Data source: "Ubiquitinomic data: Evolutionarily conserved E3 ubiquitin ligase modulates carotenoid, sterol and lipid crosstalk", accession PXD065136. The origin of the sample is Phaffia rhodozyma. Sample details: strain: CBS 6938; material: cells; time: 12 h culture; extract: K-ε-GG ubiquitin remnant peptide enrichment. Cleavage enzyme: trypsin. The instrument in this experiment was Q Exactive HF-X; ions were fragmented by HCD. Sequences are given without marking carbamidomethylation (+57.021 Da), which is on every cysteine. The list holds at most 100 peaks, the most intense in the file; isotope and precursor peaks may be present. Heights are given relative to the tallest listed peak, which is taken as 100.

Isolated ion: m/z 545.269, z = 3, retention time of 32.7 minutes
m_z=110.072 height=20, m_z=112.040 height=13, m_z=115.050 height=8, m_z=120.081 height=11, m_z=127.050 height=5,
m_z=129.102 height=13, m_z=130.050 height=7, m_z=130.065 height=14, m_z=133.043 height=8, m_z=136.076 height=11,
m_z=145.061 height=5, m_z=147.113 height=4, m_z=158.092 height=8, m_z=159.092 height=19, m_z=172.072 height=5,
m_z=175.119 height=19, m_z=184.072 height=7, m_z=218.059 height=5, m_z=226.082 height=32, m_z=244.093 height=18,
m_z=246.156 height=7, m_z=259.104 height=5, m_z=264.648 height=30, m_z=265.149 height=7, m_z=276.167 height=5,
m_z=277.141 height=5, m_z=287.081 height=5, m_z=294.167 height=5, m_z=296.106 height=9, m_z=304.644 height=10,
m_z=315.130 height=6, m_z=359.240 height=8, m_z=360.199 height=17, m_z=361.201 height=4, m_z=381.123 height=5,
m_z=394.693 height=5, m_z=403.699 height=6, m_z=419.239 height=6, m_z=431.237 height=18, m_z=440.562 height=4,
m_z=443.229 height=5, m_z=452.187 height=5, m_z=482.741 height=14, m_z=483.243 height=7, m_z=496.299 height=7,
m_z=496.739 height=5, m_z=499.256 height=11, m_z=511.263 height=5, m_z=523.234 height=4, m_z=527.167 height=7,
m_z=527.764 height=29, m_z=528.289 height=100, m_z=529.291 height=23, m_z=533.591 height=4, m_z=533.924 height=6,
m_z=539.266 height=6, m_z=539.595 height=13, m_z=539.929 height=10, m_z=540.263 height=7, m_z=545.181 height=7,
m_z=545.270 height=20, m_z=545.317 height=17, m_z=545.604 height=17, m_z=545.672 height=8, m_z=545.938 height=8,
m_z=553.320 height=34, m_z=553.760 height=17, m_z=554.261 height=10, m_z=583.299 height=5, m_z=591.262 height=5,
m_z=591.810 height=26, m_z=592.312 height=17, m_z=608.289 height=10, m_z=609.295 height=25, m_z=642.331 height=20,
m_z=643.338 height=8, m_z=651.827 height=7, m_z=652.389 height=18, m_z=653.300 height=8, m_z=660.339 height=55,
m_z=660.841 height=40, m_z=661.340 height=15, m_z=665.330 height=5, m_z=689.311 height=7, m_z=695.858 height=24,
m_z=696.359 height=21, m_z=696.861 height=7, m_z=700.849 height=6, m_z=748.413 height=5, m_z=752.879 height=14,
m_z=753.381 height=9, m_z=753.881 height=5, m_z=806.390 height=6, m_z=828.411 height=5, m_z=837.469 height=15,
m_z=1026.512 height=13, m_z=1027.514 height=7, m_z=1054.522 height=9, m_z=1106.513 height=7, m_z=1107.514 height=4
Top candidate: [Acetyl]-SNAHRPTWNPAQGR
Assignment confidence: high, 99%
Could also be: none found
Chemical formula: C69H104N26O21 | Backbone bonds with an ion: 11 of 13 | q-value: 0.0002 | Protein match: Uncharacterized conserved protein (A0A0F7SQA6) | Residues: 2-15 | Species: Phaffia rhodozyma | Order not fixed by the main ion series: P6-T7, Q12-G13
Fragment ions:
* 175.12 = y1
* 360.20 = y3
* 431.24 = y4
* 528.29 = y5
* 264.65 = y5++
* 642.33 = y6
* 828.41 = y7
* 1026.51 = y9
* 591.81 = y10++
* 660.34 = y11++
* 440.56 = y11+++
* 695.86 = y12++
* 752.88 = y13++
* 130.05 = b1
* 244.09 = b2
* 315.13 = b3
* 452.19 = b4
* 608.29 = b5
* 806.39 = b7
* 403.70 = b7++
* 496.74 = b8++
* 1106.51 = b9
* 553.76 = b9++
* 158.09 = y1-NH3
* 511.26 = y5-NH3
* 583.30 = y10-NH3++
* 651.83 = y11-NH3++
* 226.08 = b2-H2O
* 591.26 = b5-NH3
* 394.69 = b7-H2O++
* 539.27 = parent-H2O+++
* 539.60 = parent-NH3+++
* 545.27 = parent+++
* 294.17 = internal HR
* 110.07 = imm(H)
* 159.09 = imm(W)
* 265.15 = y5++ iso1
* 361.20 = y3 iso1
* 529.29 = y5 iso1
* 539.93 = parent-NH3+++ iso1
* 540.26 = parent-NH3+++ iso2
* 545.60 = parent+++ iso1
* 545.94 = parent+++ iso2
* 554.26 = b9++ iso1
* 592.31 = y10++ iso1
* 643.34 = y6 iso1
* 660.84 = y11++ iso1
* 661.34 = y11++ iso2
* 696.36 = y12++ iso1
* 696.86 = y12++ iso2
* 753.38 = y13++ iso1
* 753.88 = y13++ iso2
* 1027.51 = y9 iso1
* 1107.51 = b9 iso1